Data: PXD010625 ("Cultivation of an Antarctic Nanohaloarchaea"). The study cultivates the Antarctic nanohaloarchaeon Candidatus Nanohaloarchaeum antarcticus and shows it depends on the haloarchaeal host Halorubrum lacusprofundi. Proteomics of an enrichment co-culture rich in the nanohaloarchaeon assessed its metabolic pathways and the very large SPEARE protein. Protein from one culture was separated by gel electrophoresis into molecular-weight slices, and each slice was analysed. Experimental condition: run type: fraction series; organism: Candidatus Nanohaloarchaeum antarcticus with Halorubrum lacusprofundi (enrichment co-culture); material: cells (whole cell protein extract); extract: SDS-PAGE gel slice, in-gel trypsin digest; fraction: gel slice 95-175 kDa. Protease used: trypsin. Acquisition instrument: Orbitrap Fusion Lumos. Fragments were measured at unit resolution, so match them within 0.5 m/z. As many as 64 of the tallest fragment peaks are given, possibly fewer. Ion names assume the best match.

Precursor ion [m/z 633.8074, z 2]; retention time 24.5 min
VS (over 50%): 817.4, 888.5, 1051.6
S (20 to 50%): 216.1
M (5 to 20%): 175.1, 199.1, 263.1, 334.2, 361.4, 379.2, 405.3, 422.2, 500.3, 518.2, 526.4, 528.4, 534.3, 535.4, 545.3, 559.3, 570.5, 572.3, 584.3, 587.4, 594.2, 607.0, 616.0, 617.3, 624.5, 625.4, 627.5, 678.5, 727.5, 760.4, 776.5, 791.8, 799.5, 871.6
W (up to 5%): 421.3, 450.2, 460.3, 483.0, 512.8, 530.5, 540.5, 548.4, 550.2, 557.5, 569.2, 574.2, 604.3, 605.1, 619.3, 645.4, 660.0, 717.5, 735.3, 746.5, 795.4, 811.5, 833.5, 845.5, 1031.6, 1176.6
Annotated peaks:
175.1	y1
199.1	b2-NH3
216.1	b2
379.2	b3
422.2	a4
450.2	b4
500.3	y4-H2O
518.2	y4
526.4	y9^2
619.3	b6-NH3
760.4	y6
799.5	y7-H2O
817.4	y7
845.5	b8-H2O
888.5	y8
1051.6	y9
Call: TNYAGEINTQR
Posterior probability: 0.80
Alternatives: TNYAGELNTQR - 0.20
Precursor neutral mass: 1265.600 Da